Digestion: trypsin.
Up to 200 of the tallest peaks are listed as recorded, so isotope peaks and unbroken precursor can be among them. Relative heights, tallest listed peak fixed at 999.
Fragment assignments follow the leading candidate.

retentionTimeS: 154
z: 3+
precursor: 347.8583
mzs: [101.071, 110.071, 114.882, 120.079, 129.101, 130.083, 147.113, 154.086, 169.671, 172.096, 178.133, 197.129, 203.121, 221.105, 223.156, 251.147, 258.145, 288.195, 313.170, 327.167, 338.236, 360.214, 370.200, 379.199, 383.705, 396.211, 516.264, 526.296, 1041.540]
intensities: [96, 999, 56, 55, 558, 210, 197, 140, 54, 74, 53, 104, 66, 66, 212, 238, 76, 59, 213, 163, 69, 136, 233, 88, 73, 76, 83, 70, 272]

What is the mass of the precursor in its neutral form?
Take the m/z, subtract 1.00728, multiply what remains by 3, and you get 1040.553 Da.

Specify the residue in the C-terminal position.
K, lysine.

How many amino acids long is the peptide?
8 residues in total.

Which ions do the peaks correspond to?
* 147.113 = y1 +K
* 526.296 = y4 +HIE
* 396.211 = y6++ +HQ
* 251.147 = b2 +HL
* 516.264 = b4 +HQ
* 327.167 = b5++ +H
* 383.705 = b6++ +I
* 129.101 = y1-H2O
* 258.145 = y2-H2O
* 370.200 = b3-H2O
* 223.156 = a2
* 360.214 = a3
* 101.071 = immonium Q
* 110.071 = immonium H

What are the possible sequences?
HLHQHIEK
Reliability: 0.99

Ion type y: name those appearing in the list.
y1, y4 and y6.

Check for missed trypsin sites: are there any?
Missed cleavages: none.